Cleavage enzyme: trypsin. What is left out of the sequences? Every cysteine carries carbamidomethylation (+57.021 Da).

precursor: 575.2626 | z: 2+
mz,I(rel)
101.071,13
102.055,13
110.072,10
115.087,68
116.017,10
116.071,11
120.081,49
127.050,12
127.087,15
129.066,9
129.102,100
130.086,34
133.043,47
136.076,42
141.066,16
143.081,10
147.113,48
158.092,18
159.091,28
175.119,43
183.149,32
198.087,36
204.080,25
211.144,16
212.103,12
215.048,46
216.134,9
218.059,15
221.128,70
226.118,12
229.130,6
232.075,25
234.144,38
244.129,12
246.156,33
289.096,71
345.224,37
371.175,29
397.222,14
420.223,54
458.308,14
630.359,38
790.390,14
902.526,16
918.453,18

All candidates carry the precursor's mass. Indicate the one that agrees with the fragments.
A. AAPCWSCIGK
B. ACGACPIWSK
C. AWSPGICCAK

(B)

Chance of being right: 99%
Ion assignments: 129.102 y1-H2O; 130.086 y1-NH3; 133.043 immonium C(cam); 147.113 y1; 159.091 immonium W; 204.080 a2; 216.134 y2-H2O; 232.075 b2; 234.144 y2; 289.096 b3; 371.175 internal CPI; 397.222 internal PIW; 420.223 y3; 630.359 y5; 790.390 y6; 918.453 y8